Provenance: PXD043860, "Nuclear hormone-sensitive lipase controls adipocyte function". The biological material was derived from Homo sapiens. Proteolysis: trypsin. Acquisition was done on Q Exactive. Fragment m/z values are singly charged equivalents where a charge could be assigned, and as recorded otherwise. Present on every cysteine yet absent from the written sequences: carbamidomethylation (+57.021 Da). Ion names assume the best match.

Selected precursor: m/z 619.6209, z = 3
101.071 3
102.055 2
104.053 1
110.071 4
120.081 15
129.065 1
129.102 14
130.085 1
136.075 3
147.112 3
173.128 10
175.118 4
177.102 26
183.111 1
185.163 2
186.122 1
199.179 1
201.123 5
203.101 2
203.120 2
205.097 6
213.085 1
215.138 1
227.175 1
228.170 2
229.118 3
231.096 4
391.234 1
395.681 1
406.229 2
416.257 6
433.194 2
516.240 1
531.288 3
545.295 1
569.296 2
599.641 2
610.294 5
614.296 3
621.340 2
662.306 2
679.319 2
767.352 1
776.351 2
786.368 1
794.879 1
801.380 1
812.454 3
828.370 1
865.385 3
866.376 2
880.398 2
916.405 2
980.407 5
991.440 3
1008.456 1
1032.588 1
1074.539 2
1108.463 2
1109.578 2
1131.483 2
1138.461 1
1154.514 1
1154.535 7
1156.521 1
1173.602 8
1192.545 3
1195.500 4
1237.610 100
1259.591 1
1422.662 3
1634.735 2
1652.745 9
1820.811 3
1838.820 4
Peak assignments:
147.112	y1
679.319	y5
865.385	y7
433.194	y7(2+)
980.407	y8
1108.463	y9
1195.500	y10
662.306	y11(2+)
1422.662	y12
776.351	y13(2+)
1652.745	y14
205.097	b2
129.102	y1-18
130.085	y1-17
395.681	y6-18(2+)
801.380	y7-64
916.405	y8-64
1259.591	y11-64
767.352	y13-18(2+)
1634.735	y14-18
516.240	b5-18
177.102	a2
101.071	imm(Q)
102.055	imm(E)
104.053	imm(M)
110.071	imm(H)
120.081	imm(F)
Peptide matches:
#1 GFTEVKSQN[Deamidated]GEFM[Oxidation]THK	0.98
Formula: C80H121N21O28S; Share of listed intensity explained: 35%; Backbone bonds with an ion: 10 of 15; Source protein: Caldesmon (CALD1, Q05682); Organism: Homo sapiens; Measured neutral mass: 1855.841 Da; Stretches of unproven order: G1-F2, G10-E11, F12-H15